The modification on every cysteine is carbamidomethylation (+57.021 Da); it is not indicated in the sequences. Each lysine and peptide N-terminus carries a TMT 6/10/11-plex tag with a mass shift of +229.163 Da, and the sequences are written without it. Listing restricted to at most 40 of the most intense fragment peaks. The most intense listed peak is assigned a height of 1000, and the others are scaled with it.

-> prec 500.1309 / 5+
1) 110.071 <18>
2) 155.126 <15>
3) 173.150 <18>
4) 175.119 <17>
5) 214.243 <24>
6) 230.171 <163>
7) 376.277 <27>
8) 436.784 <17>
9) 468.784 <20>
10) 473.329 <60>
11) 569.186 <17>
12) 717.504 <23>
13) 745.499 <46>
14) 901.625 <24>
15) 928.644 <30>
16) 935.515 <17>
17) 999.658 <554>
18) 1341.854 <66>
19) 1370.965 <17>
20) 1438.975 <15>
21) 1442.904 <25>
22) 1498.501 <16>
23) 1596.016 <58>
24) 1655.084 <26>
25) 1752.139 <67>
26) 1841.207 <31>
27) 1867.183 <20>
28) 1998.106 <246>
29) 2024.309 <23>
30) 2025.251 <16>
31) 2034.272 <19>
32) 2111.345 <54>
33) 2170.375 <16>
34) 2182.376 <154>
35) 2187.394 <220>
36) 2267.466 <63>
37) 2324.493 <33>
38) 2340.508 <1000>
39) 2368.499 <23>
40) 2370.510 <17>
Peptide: SAKPPAKVEAKPK
Match confidence: very likely
Next best: none
Mods: only the fixed ones
Molecular formula: C101[13C]20H207N22[15N]5O27
Calculated mass: 2495.6177 Da
Protein: Non-histone chromosomal protein HMG-14 (HMGN1, P05114)
Residues: 25-37
Protein's organism: Homo sapiens
Precursor neutral mass: 2495.618 Da
Specificity: one end was not made by the enzyme
Marked peaks: 230.171 whole tag; 376.277 y1; 473.329 y2; 717.504 a3; 745.499 b3; 901.625 y4; 1596.016 b9; 1655.084 y9; 1752.139 y10; 2024.309 b11

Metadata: The sample derives from Homo sapiens. Sample conditions: strain: iPSC line with NKX2-1 GFP and SFTPC tdTomato reporters; material: iPSC-derived alveolar epithelial type 2 cells; genotype: doxycycline-inducible KRAS G12D in AAVS1; extract: whole proteome; tmt mix: doxycycline vs vehicle. Digestion enzyme: trypsin. Analysis was carried out on Q Exactive HF-X. The software merged each recognised isotope cluster into one peak at charge 1.